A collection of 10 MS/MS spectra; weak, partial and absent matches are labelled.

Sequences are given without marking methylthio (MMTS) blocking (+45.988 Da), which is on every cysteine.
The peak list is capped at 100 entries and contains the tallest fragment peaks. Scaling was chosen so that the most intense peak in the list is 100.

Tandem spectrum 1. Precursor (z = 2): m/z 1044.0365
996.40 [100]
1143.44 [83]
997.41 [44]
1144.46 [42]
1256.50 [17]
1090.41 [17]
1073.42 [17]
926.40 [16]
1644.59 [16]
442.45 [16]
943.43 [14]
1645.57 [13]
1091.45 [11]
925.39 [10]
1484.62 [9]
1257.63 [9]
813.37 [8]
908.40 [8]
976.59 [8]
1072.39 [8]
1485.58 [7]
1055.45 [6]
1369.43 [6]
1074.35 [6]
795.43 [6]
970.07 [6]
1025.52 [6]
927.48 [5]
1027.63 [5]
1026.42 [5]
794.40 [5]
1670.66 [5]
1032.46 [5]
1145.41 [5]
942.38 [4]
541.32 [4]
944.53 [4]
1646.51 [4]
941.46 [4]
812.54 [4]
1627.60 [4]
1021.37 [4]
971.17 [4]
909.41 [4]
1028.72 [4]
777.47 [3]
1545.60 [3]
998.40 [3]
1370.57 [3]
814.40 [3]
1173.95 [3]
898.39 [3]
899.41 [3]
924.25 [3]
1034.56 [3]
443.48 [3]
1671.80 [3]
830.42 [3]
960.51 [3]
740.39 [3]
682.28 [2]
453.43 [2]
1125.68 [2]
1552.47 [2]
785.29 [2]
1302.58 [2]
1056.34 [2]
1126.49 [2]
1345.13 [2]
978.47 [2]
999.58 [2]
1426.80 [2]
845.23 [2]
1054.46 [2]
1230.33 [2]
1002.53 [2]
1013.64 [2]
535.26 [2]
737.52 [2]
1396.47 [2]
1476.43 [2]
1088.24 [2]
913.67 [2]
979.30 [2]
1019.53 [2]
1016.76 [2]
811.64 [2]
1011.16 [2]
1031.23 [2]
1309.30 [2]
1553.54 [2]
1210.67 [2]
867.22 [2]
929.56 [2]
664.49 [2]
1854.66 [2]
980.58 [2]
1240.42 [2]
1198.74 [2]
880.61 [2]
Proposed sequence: NLGMSVDLLFPNEDVPLGR at M+1
ID confidence: 99%
Other candidates: none in contention
Chemical formula: C92H148N24O29S
Share of listed intensity explained: 68%
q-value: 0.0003
Taxon: Bemisia tabaci
Peak identities:
541.32,y5
785.29,y7
813.37,b8-17
814.40,b8-17 M+1
830.42,b8
925.39,b9-18
926.40,b9-17
927.48,b9-17 M+1
943.43,b9
944.53,b9 M+1
996.40,y9
997.41,y9 M+1
1072.39,b10-18
1073.42,b10-17
1074.35,b10-17 M+1
1090.41,b10
1091.45,b10 M+1
1143.44,y10
1144.46,y10 M+1
1256.50,y11
1257.63,y11 M+1
1484.62,y13
1485.58,y13 M+1
1545.60,b14
1627.60,b15-17
1644.59,b15
1645.57,b15 M+1
1670.66,y15
1671.80,y15 M+1

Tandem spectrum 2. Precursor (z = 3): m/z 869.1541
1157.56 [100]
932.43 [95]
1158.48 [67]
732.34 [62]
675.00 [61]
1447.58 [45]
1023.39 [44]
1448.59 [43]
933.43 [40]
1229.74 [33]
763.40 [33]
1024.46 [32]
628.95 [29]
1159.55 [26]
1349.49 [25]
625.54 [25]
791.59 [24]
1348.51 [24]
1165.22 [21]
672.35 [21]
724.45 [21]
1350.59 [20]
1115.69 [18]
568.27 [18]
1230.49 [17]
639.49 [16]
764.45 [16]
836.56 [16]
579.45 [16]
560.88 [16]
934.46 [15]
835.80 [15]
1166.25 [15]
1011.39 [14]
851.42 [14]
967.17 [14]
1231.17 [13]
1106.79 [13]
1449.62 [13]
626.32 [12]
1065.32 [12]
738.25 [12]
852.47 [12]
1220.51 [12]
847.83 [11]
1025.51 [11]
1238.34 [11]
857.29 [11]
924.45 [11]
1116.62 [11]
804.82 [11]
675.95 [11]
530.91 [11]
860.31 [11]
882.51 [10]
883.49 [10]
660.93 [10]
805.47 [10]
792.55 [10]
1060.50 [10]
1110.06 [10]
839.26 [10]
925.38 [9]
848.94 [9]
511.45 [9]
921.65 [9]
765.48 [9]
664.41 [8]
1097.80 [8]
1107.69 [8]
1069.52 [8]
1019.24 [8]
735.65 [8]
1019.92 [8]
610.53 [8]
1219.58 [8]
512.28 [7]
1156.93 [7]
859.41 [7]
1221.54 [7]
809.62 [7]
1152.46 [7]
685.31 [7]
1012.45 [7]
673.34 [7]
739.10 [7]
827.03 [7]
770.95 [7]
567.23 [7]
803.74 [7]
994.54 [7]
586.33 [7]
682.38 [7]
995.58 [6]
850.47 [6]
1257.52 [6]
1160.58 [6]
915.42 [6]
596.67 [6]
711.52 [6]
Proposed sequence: VPVDRPVPYPVEVPKPYPVTVEK at M+1
ID confidence: 99%
Other candidates: none in contention
Chemical formula: C124H194N28O33
Share of listed intensity explained: 55%
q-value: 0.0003
Taxon: Bemisia tabaci
Peak identities:
530.91,y9^2
560.88,b10^2
567.23,b5
579.45,y10^2
610.53,b11^2
628.95,y11^2
672.35,y6
673.34,y6 M+1
675.00,b12^2
724.45,b13^2
732.34,y19^3
763.40,b7
764.45,b7 M+1
791.59,y14^2
915.42,y8-17
921.65,y16^2
932.43,y8
933.43,y8 M+1
967.17,b17^2
1023.39,b9
1024.46,b9 M+1
1060.50,y9
1097.80,y19^2
1115.69,b20^2
1157.56,y10
1158.48,y10 M+1
1165.22,b21^2
1219.58,b11
1229.74,b22^2
1447.58,b13
1448.59,b13 M+1

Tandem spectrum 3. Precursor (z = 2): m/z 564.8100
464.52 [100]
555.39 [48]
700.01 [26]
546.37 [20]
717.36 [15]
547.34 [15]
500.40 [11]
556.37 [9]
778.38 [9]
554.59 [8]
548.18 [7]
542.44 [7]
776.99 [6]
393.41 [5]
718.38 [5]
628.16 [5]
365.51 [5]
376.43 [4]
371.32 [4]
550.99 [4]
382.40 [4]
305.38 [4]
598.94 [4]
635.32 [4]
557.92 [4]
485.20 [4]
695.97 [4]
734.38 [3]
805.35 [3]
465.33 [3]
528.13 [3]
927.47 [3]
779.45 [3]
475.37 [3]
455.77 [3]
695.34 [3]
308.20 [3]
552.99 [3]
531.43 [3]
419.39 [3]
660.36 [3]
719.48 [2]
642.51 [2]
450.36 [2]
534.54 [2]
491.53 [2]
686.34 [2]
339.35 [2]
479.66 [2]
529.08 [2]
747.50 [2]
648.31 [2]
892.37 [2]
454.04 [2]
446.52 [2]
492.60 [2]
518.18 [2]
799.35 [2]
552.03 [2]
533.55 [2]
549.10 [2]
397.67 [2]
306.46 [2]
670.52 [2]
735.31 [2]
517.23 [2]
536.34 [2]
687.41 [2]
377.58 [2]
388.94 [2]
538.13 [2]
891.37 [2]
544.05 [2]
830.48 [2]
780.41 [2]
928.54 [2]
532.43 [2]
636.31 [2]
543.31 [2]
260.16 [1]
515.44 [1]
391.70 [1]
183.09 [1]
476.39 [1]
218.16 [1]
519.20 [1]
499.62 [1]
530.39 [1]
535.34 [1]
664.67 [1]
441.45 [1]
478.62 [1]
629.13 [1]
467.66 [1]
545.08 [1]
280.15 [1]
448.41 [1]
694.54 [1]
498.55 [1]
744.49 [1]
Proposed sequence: EAPIGNAVASAK at M+1
ID confidence: 99%
Other candidates: none in contention
Chemical formula: C48H82N14O17
Share of listed intensity explained: 46%
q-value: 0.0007
Taxon: Bemisia tabaci
Peak identities:
305.38,y3
376.43,y4
377.58,y4 M+1
393.41,b4-18
450.36,b5-18
464.52,y10^2
475.37,y5
476.39,y5 M+1
546.37,y6
555.39,prec-18^2
635.32,b7-18
636.31,b7-18 M+1
642.51,y7-18
660.36,y7
717.36,y8
718.38,y8 M+1

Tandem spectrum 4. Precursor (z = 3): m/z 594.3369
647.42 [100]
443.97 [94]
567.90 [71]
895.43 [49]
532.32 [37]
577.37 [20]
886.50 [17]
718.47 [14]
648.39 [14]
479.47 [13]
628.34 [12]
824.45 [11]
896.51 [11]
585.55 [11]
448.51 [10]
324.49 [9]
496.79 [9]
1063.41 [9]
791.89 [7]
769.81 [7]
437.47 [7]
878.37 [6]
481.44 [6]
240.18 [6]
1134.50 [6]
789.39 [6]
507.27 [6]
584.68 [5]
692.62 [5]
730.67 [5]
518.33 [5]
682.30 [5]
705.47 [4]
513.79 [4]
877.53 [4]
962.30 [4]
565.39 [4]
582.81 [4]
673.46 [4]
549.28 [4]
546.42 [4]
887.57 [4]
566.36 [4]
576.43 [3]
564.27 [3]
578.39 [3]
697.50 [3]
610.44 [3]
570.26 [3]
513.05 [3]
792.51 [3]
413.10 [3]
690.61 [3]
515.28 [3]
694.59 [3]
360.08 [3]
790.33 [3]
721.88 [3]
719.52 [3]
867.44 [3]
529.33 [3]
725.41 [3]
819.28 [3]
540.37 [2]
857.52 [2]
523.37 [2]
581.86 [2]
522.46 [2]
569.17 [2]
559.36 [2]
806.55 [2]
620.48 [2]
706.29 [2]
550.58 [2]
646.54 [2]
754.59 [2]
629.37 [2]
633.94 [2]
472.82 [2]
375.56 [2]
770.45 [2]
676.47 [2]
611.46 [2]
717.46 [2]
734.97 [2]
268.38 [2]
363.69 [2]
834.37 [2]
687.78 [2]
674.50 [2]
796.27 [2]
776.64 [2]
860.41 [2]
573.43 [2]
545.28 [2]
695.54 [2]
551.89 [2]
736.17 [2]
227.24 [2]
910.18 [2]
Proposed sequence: VVSNDLPVAPAAPLPALH
ID confidence: 99%
Other candidates: none in contention
Chemical formula: C82H133N21O23
Share of listed intensity explained: 68%
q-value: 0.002
Taxon: Bemisia tabaci
Cleavage: one end was not made by the enzyme
Peak identities:
324.49,y6^2
443.97,y9^2
448.51,b9^2
479.47,y10^2
496.79,b10^2
515.28,b5
532.32,b11^2 or y5-18
567.90,b12^2
577.37,y12^2
628.34,b6
633.94,y13^2
647.42,y6
648.39,y6 M+1
718.47,y7
719.52,y7 M+1
725.41,b7
789.39,y8
790.33,y8 M+1
791.89,y16^2
824.45,b8
877.53,b9-18
886.50,y9
887.57,y9 M+1
895.43,b9
896.51,b9 M+1

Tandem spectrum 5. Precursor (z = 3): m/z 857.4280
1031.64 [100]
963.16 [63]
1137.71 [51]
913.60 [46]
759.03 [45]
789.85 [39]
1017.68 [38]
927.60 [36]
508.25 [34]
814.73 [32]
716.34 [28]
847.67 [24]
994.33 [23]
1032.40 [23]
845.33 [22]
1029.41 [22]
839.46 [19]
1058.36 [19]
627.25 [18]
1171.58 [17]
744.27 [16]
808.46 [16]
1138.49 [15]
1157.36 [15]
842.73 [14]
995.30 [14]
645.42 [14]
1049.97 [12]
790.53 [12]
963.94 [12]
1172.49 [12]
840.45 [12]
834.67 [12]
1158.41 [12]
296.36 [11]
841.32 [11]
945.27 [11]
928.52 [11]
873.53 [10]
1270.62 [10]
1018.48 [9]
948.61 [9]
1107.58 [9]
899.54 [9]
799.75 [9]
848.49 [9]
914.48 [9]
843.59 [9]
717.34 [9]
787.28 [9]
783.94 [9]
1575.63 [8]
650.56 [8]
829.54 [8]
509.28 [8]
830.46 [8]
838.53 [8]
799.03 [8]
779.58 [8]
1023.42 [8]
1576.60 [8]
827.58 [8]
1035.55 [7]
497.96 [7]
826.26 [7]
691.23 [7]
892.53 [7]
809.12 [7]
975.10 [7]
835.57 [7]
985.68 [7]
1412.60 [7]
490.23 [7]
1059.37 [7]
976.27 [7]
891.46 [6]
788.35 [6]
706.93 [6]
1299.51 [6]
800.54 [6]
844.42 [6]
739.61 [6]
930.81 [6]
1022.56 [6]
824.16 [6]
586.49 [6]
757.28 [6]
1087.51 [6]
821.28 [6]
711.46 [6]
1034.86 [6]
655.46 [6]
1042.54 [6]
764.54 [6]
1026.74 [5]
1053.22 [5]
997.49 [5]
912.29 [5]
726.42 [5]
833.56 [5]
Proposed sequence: SDRLEDAASLIQLYHIVHPDCK at M+1
ID confidence: 99%
Other candidates: none in contention
Chemical formula: C111H177N31O35S2
Share of listed intensity explained: 54%
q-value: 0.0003
Taxon: Bemisia tabaci
Peak identities:
490.23,y4-18
508.25,y4
509.28,y4 M+1
586.49,b11^2
627.25,y5-18
645.42,y5
650.56,b12^2
706.93,b13^2
716.34,b6
717.34,b6 M+1
744.27,y6
759.03,b20^3
787.28,b7
789.85,y20^3
808.46,b21^3
913.60,b16^2
927.60,y16^2
945.27,b9
963.16,b17^2
994.33,y8
995.30,y8 M+1
1031.64,b18^2
1049.97,y18^2
1058.36,b10
1059.37,b10 M+1
1137.71,b20^2
1157.36,y9
1158.41,y9 M+1
1171.58,b11
1172.49,b11 M+1
1270.62,y10
1299.51,b12
1412.60,b13
1575.63,b14
1576.60,b14 M+1

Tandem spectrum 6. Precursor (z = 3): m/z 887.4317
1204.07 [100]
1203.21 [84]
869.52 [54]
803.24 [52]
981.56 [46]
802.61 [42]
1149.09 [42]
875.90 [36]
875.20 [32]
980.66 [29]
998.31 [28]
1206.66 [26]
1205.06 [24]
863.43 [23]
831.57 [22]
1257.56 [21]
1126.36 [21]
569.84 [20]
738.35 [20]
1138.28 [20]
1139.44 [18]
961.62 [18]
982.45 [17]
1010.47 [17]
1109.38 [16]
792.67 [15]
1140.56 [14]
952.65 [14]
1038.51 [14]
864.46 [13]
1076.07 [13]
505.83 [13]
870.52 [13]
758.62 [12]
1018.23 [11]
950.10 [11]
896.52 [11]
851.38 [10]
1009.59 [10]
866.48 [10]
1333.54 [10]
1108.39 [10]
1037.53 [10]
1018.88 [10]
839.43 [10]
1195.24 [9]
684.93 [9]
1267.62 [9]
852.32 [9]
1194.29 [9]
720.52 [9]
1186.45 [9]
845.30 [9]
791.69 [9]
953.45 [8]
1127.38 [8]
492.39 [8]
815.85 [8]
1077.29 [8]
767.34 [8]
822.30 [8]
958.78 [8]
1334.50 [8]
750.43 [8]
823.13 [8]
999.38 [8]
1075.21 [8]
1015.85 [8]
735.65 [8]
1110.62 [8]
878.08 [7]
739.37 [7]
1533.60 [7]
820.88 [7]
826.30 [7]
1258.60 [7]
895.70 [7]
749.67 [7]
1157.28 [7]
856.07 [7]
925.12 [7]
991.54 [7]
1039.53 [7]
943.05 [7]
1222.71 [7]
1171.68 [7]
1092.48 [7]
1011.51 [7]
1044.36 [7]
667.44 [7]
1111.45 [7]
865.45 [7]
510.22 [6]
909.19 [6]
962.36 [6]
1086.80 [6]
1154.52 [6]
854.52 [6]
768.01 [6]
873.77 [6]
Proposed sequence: SQLENPIKEFFSLQEMNNFDTK at M+1
ID confidence: 99%
Other candidates: none in contention
Chemical formula: C118H179N29O39S
Share of listed intensity explained: 31%
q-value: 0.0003
Taxon: Bemisia tabaci
Peak identities:
510.22,y4
667.44,b11^2
738.35,y6
739.37,y6 M+1
767.34,b13^2
831.57,b14^2
851.38,y7-18
869.52,y7
870.52,y7 M+1
875.20,y14^2
952.65,b16-18^2
961.62,b16^2
998.31,y8
999.38,y8 M+1
1009.59,b17-18^2
1018.88,b17^2
1108.39,y9-18
1109.38,y9-17
1126.36,y9
1127.38,y9 M+1
1149.09,b19^2
1186.45,b10
1206.66,b20^2
1222.71,y20^2
1257.56,b21^2
1333.54,b11
1334.50,b11 M+1
1533.60,b13

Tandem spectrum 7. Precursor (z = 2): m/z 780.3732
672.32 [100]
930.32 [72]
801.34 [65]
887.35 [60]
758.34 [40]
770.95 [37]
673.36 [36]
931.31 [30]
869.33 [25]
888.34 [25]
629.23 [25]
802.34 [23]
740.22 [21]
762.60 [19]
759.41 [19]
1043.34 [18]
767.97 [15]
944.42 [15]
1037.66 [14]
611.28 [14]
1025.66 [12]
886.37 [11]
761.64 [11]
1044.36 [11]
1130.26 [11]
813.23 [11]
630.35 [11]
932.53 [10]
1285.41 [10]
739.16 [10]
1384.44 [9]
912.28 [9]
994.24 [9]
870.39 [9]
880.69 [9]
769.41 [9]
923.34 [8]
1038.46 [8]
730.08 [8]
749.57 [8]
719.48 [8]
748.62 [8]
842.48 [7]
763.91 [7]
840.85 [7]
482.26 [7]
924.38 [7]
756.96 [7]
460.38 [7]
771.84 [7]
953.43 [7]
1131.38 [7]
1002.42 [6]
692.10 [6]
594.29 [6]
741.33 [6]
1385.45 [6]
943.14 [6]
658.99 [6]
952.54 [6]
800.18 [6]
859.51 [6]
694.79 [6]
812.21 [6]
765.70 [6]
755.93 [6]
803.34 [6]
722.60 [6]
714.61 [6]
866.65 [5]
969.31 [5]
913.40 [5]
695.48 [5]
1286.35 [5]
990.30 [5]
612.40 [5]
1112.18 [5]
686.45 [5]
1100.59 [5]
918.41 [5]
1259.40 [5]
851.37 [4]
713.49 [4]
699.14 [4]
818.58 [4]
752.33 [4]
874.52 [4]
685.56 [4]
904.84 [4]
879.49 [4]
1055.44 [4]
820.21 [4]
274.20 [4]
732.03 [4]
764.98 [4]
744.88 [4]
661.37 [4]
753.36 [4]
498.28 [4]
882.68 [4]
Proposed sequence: GLEESLEEPDWVR at M+1
ID confidence: 99%
Other candidates: none in contention
Chemical formula: C68H103N17O25
Share of listed intensity explained: 58%
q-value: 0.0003
Taxon: Bemisia tabaci
Peak identities:
274.20,y2
611.28,b6-18
612.40,b6-18 M+1
629.23,b6
672.32,y5
673.36,y5 M+1
694.79,y11^2
740.22,b7-18
741.33,b7-18 M+1
758.34,b7
759.41,b7 M+1
770.95,prec-18^2
801.34,y6
802.34,y6 M+1
869.33,b8-18
870.39,b8-18 M+1
887.35,b8
888.34,b8 M+1
912.28,y7-18
930.32,y7
931.31,y7 M+1
1043.34,y8
1044.36,y8 M+1
1285.41,b11
1286.35,b11 M+1
1384.44,b12
1385.45,b12 M+1

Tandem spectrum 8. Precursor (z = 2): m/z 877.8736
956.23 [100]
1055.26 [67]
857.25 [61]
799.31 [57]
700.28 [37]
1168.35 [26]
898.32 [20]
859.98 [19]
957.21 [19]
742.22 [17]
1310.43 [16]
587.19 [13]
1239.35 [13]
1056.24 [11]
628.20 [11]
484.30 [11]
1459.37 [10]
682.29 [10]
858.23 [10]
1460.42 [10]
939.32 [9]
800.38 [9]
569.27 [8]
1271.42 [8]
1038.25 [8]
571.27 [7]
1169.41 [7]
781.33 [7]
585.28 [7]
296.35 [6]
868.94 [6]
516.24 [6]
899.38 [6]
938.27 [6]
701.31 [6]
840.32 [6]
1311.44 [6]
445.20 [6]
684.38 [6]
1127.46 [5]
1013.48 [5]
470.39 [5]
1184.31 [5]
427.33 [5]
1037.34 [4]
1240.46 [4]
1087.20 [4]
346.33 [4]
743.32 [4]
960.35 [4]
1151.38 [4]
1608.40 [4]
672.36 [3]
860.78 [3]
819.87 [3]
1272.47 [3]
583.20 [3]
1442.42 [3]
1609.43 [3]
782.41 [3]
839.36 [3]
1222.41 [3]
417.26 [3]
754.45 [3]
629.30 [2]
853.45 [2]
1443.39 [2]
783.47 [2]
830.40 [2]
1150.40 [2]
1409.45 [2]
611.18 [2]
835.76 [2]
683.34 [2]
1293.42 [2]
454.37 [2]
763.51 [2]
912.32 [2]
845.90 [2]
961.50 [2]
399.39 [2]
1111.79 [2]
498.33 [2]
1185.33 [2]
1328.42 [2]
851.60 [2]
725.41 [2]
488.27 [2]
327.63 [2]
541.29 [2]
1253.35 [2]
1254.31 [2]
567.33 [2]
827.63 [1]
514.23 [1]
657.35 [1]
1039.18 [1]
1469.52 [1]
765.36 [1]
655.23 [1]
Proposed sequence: DDDVAALVVDNGSGMCK
ID confidence: 99%
Other candidates: none in contention
Chemical formula: C69H115N19O28S3
Share of listed intensity explained: 82%
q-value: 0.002
Taxon: Bemisia tabaci
Cleavage: one end was not made by the enzyme
Peak identities:
445.20,b4
484.30,y4
516.24,b5
569.27,b6-18
571.27,y5
587.19,b6
628.20,y6
629.30,y6 M+1
682.29,b7-18
683.34,b7-18 M+1
700.28,b7
701.31,b7 M+1
742.22,y7
743.32,y7 M+1
781.33,b8-18
782.41,b8-18 M+1
799.31,b8
800.38,b8 M+1
857.25,y8
858.23,y8 M+1
868.94,prec-18^2
898.32,b9
899.38,b9 M+1
938.27,y9-18
939.32,y9-17
956.23,y9
957.21,y9 M+1
1013.48,b10
1037.34,y10-18
1038.25,y10-17
1039.18,y10-17 M+1
1055.26,y10
1056.24,y10 M+1
1127.46,b11
1151.38,y11-17
1168.35,y11
1169.41,y11 M+1
1184.31,b12
1185.33,b12 M+1
1222.41,y12-17
1239.35,y12
1240.46,y12 M+1
1271.42,b13
1272.47,b13 M+1
1310.43,y13
1442.42,b15-17
1443.39,b15-17 M+1
1459.37,b15
1460.42,b15 M+1
1608.40,b16
1609.43,b16 M+1

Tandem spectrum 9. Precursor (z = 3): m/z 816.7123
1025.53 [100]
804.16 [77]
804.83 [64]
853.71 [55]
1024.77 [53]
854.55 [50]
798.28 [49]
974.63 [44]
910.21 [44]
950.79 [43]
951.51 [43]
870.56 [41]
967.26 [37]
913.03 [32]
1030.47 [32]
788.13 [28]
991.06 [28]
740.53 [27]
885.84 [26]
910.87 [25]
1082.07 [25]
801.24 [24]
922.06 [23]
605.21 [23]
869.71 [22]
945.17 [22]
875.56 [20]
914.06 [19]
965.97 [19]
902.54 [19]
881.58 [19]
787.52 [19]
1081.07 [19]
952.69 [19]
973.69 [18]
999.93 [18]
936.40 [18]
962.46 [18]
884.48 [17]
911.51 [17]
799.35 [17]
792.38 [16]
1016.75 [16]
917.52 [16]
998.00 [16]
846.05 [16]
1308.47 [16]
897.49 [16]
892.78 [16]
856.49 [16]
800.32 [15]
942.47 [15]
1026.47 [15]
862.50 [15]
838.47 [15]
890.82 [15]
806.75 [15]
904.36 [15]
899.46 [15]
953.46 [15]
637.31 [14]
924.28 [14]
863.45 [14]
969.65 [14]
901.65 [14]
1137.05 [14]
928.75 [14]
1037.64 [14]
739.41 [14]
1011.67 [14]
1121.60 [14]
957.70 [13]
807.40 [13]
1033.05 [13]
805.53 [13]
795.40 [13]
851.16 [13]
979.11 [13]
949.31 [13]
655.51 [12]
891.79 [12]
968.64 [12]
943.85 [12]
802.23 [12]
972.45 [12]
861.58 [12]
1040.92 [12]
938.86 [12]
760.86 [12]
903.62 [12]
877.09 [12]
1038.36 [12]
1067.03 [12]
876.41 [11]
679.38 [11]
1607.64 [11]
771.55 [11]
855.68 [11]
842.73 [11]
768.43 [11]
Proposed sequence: VSCLGVTEDGMAVATGSWDSFLR at M+1
ID confidence: 40%
Other candidates: none in contention
Peak identities:
605.21,b6 or b12^2
637.31,y5
655.51,y12^2
806.75,y15^2
910.21,y7
922.06,y17^2
967.26,y8
999.93,y19^2
1137.05,b22^2
1308.47,b13

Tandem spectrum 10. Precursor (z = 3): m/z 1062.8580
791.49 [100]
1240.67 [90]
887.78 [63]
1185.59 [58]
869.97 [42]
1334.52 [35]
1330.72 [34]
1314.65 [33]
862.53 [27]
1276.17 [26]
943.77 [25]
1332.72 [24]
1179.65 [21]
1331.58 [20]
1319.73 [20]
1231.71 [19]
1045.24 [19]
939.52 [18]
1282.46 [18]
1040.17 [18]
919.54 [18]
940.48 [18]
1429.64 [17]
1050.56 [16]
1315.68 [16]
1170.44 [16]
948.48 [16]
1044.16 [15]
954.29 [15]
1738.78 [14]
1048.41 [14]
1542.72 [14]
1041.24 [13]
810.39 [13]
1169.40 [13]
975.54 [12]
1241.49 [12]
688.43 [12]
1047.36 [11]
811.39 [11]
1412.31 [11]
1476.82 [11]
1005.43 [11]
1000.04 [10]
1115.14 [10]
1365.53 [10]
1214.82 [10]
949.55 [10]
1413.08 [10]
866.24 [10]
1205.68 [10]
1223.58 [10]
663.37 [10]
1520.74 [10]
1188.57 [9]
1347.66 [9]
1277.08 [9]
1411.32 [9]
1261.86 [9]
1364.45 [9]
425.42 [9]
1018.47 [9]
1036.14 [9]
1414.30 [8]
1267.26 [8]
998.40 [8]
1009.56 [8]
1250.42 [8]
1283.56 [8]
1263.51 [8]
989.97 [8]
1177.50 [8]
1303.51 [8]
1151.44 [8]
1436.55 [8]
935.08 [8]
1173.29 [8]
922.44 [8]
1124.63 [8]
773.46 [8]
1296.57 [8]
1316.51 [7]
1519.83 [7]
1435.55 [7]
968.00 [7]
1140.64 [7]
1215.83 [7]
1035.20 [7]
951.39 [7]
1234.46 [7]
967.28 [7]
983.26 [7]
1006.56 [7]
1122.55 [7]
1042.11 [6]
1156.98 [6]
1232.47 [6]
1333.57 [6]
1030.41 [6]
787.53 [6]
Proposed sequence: GTVTYIAPPGNYKVDDIVLETEFDGEQSK at M+1
ID confidence: 98%
Other candidates: none in contention
Chemical formula: C142H217N33O50
Share of listed intensity explained: 26%
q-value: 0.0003
Taxon: Bemisia tabaci
Peak identities:
663.37,y6
810.39,y7
939.52,y8 or b10-18
1000.04,b19-18^2
1040.17,y9
1041.24,y9 M+1
1115.14,y19^2 or b21-18^2
1151.44,y10-18
1169.40,y10
1179.65,b22-18^2
1188.57,b22^2
1234.46,b12
1240.67,y22^2
1276.17,y23^2
1282.46,y11
1283.56,y11 M+1
1319.73,b24^2
1332.72,y24^2
1334.52,a13
1364.45,y12-17
1476.82,b27^2

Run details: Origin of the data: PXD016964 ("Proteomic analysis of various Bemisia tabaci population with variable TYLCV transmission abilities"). Derived from Bemisia tabaci. The sample: material: whole adult insects; medium: cotton seedlings. The protein sample was treated with trypsin for digestion. Measured on LTQ Orbitrap Velos. Low-resolution MS/MS; allow 0.5 m/z on fragment masses.